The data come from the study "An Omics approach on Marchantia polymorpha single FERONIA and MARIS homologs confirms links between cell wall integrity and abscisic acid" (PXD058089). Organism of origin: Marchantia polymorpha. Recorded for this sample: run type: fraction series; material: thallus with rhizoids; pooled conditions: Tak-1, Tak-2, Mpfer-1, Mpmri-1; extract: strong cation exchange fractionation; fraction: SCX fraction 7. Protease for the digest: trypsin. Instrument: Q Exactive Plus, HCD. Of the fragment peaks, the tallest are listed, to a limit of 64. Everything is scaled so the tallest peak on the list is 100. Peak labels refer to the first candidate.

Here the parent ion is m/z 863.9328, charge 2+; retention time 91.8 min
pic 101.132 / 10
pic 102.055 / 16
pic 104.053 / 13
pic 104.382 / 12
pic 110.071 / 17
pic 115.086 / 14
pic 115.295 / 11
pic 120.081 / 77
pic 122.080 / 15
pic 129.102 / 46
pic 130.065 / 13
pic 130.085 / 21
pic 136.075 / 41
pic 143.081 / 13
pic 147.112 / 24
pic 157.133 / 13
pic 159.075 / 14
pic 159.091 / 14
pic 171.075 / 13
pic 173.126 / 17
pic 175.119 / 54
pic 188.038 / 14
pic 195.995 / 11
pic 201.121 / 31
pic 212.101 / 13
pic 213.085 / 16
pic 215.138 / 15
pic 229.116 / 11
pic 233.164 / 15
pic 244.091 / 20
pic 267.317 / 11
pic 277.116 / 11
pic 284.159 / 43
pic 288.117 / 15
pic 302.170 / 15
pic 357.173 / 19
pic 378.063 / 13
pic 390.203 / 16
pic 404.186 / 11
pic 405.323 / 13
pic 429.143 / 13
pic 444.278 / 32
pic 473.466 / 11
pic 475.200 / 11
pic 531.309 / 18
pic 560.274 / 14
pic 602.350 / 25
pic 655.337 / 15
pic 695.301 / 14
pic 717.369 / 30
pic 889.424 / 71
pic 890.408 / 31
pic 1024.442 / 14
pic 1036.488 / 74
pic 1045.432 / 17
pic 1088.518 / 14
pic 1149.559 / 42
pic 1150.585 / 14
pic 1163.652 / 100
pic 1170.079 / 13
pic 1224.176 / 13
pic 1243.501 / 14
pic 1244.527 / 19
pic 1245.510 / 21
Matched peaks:
- F immonium, 120.08
- y10, 1036.49
- y9, 889.42
- y1-H2O, 129.10
- b3-H2O, 284.16
- y11, 1149.56
- y4, 444.28
- y7, 717.37
- y6, 602.35
- y1, 147.11
- y1-NH3, 130.09
- int. ASPT, 357.17
- y5, 531.31
- int. LFE, 390.20
- E immonium, 102.06
- b3, 302.17
- b5-H2O, 560.27
- b2-H2O, 171.08
Candidate: TSLFELFGDN[Deamidated]ASPTVK - 99%
PTMs: deamidation on N10 | Explained intensity: 42% | Cleavages seen: 9 of 15 | Observed mass: 1725.851 Da